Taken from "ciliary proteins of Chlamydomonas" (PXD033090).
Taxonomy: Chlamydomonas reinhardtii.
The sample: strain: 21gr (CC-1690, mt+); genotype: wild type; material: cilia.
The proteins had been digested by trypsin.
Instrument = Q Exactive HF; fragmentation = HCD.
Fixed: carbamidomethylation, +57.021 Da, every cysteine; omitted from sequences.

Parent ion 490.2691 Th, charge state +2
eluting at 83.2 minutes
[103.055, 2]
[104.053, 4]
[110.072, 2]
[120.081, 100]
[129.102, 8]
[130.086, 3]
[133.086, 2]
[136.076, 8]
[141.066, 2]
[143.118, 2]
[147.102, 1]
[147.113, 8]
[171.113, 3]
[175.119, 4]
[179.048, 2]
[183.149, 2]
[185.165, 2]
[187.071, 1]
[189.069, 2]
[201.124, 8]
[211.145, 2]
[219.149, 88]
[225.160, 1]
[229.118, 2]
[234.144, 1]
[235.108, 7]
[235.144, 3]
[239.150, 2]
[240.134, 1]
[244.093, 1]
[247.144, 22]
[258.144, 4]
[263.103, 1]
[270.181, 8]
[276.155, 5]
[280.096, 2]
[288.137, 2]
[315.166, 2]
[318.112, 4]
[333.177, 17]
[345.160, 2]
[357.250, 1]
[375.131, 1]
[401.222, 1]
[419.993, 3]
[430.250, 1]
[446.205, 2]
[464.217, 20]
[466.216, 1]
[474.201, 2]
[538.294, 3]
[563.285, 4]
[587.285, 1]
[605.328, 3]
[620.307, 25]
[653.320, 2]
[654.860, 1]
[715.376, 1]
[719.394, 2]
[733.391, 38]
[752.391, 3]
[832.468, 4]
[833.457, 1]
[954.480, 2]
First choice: FVIGVMGEK, probability 0.99
Molecular formula: C45H74N10O12S | Error: +2.9 ppm | Matched intensity: 81% | Bond coverage: 7 of 8 | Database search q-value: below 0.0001 | Neutral mass: 978.524 Da
Annotated peaks:
| m/z | ion |
|---|---|
| 104.053 | imm(M) |
| 120.081 | imm(F) |
| 129.102 | y1-H2O+ |
| 130.086 | y1-NH3+ |
| 143.118 | int. IG-CO |
| 147.113 | y1+ |
| 171.113 | int. IG |
| 187.071 | int. GE |
| 189.069 | int. MG |
| 219.149 | a2+ |
| 247.144 | b2+ |
| 258.144 | y2-H2O+ |
| 270.181 | int. VIG |
| 276.155 | y2+ |
| 288.137 | int. GVM |
| 315.166 | y3-H2O+ |
| 318.112 | int. MGE |
| 333.177 | y3+ |
| 345.160 | int. GVMG |
| 401.222 | int. IGVM |
| 446.205 | y4-H2O+ |
| 464.217 | y4+ |
| 563.285 | y5+ |
| 620.307 | y6+ |
| 715.376 | y7-H2O+ |
| 733.391 | y7+ |